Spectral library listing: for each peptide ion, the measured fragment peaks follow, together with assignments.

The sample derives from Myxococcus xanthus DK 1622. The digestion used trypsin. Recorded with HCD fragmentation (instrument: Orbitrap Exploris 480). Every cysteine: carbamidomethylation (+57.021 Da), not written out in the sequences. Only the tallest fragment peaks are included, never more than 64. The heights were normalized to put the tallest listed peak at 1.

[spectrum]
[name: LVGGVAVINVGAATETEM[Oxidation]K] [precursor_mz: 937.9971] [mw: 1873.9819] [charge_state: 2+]
No. mass/charge int ion
1 284.198 0.08 int. AVI
2 285.156 0.26 int. GGVA
3 285.193 0.10
4 294.149 0.14 y2
5 299.209 0.09 a4
6 313.187 0.17 int. VGGV
7 327.203 0.43 b4
8 339.204 0.08
9 356.231 0.11
10 370.246 0.08
11 381.253 0.11
12 383.268 0.05 int. VAVI
13 384.225 0.38 int. INVG
14 398.237 0.14 int. AVIN
15 398.281 0.16
16 423.190 0.06 y3
17 426.272 0.22 b5
18 452.288 0.17
19 455.301 0.05
20 469.314 0.29 a6
21 483.295 0.17
22 497.309 0.81 b6
23 524.236 0.20 y4
24 551.357 0.09
25 568.383 0.18 a7
26 596.378 0.44 b7
27 610.396 0.17
28 611.391 0.05
29 653.285 0.09 y5
30 693.398 0.06
31 709.465 0.15 b8
32 710.430 0.12
33 754.329 0.21 y6
34 779.470 0.08
35 809.497 0.06
36 823.498 0.08 b9
37 825.364 0.18 y7
38 832.415 0.07
39 889.427 0.31 y9-CH4SO
40 896.396 0.14 y8
41 897.422 0.09
42 922.573 0.14 b10
43 929.481 0.08 p-NH3²⁺
44 953.425 1.00 y9
45 988.497 0.07 y10-CH4SO
46 1052.492 0.28 y10
47 1097.501 0.07
48 1102.539 0.28 y11-CH4SO
49 1148.529 0.06 y11-H2O
50 1166.536 0.83 y11
51 1168.527 0.12
52 1215.624 0.37 y12-CH4SO
53 1217.646 0.06
54 1243.756 0.05
55 1262.604 0.06 y12-NH3
56 1279.621 0.98 y12
57 1314.682 0.16
58 1315.703 0.10
59 1378.690 0.42 y13
60 1380.711 0.10
61 1385.728 0.19 y14-CH4SO
62 1449.727 0.53 y14
63 1662.851 0.10 y17
64 1663.815 0.14
Posterior probability: 99%

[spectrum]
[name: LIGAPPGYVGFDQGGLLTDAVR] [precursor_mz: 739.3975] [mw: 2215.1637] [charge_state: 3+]
No. mass/charge int ion
1 252.134 0.06 int. PPG
2 274.188 0.06 y2
3 284.196 0.57 b3
4 306.161 0.07
5 320.124 0.06 int. GFD
6 327.241 0.22 a4
7 334.155 0.07
8 345.223 0.25 y3
9 355.235 0.28 b4
10 397.281 0.06
11 415.199 0.13 int. PPGY
12 452.288 0.06 b5
13 460.253 0.25 y4
14 478.753 0.12
15 506.281 0.08 y10-H2O²⁺
16 514.265 0.19 int. PPGYV
17 515.277 0.06
18 561.299 0.88 y5
19 571.289 0.11 int. PPGYVG
20 606.365 0.07 b7
21 642.330 0.06
22 656.348 0.06
23 674.383 1.00 y6
24 676.383 0.06
25 681.382 0.10
26 681.895 0.08
27 687.351 0.06
28 718.361 0.08
29 724.386 0.09 y14²⁺
30 731.377 0.06
31 741.429 0.06 a8
32 769.424 0.29 b8
33 787.469 0.17 y7
34 833.381 0.30
35 844.494 0.35 y8
36 850.413 0.06
37 862.441 0.07
38 868.500 0.22 b9
39 882.967 0.06
40 883.459 0.09
41 901.508 0.73 y9
42 922.470 0.21 y18-H2O²⁺
43 925.517 0.15 b10
44 931.474 0.80 y18²⁺
45 956.488 0.26
46 961.452 0.16
47 978.463 0.06
48 986.962 0.08
49 1012.539 0.12 y10-NH3
50 1018.478 0.08
51 1029.571 0.19 y10
52 1030.551 0.10
53 1057.519 0.06
54 1072.574 0.12 b11
55 1075.496 0.11
56 1076.484 0.09
57 1091.582 0.06
58 1144.597 0.15 y11
59 1187.594 0.06 b12
60 1188.577 0.08
61 1348.665 0.13 y13
62 1349.688 0.09
63 1429.717 0.17 b15
64 1430.708 0.17 y14-NH3
Posterior probability: 99%

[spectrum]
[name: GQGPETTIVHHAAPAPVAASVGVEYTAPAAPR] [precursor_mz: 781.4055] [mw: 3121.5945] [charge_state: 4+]
No. mass/charge int ion
1 255.143 0.04 y2-NH3
2 256.153 0.15 y5²⁺
3 258.144 0.08 int. ASV
4 265.118 0.06 int. YT
5 272.172 0.16 y2
6 286.139 0.06 int. GVE
7 343.208 0.04 y3
8 358.138 0.05
9 376.150 0.05
10 414.246 0.05 y4
11 511.299 1.00 y5
12 513.298 0.04
13 522.267 0.05 b16³⁺
14 578.969 0.12 b18³⁺
15 582.335 0.46 y6
16 602.648 0.07 b19³⁺
17 625.653 0.14
18 631.653 0.07 b20³⁺
19 645.355 0.04
20 650.325 0.07 b13²⁺
21 658.680 0.07
22 683.383 0.53 y7
23 683.688 0.14 b22³⁺
24 732.322 0.04
25 732.831 0.05
26 734.370 0.24 b15²⁺
27 753.388 0.04
28 760.846 0.06
29 761.341 0.09
30 772.873 0.05
31 775.897 0.04
32 810.380 0.04
33 810.873 0.05
34 811.398 0.04
35 832.430 0.31 b17²⁺
36 845.443 0.06
37 846.446 0.55 y8
38 859.930 0.04
39 860.414 0.05
40 867.950 0.28 b18²⁺
41 903.469 0.26 b19²⁺
42 932.490 0.04
43 932.984 0.06
44 937.980 0.44 b20-H2O²⁺
45 946.982 0.25 b20²⁺
46 957.481 0.06 y9-H2O
47 959.468 0.16
48 967.006 0.04
49 967.512 0.08
50 975.489 0.42 y9
51 987.513 0.12 b21-H2O²⁺
52 996.518 0.08 b21²⁺
53 1016.528 0.05
54 1025.030 0.50 b22²⁺
55 1046.515 0.06
56 1074.564 0.24 y10
57 1103.523 0.15
58 1114.569 0.05
59 1131.577 0.36 y11
60 1139.090 0.18 b24²⁺
61 1174.558 0.08
62 1299.649 0.09 b13
63 1305.608 0.05
64 1467.728 0.05 b15
Posterior probability: 99%

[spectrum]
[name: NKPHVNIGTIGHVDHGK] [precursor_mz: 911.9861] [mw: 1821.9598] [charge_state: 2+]
No. mass/charge int ion
1 276.107 0.03
2 334.191 0.03 int. PHV
3 341.191 0.16 y3
4 456.222 0.05 y4
5 477.254 0.03 b4
6 555.515 0.03
7 559.303 0.03 b5-NH3
8 576.323 0.09 b5
9 689.355 0.03
10 717.858 0.04
11 742.398 0.04 y14²⁺
12 742.885 0.03
13 749.372 0.09 y7
14 781.914 0.09 y15-H2O²⁺
15 782.414 0.11 y15-NH3²⁺
16 790.735 0.06
17 790.919 1.00 y15²⁺
18 803.451 0.06 b7
19 810.422 0.08 b15²⁺
20 839.443 0.03
21 847.935 0.05
22 854.975 0.03 y16²⁺
23 862.468 0.04 y8
24 879.457 0.06
25 894.474 0.05
26 902.982 0.23 p-H2O²⁺
27 903.476 0.47 p-NH3²⁺
28 1020.520 0.13 y10
29 1074.617 0.04 b10
30 1133.609 0.05 y11
31 1247.651 0.15 y12
32 1346.725 0.11 y13
33 1368.765 0.05
34 1465.740 0.04 b14-NH3
35 1482.797 0.10 b14
36 1483.780 0.12 y14
37 1484.808 0.04
38 1580.830 0.12 y15
Posterior probability: 99%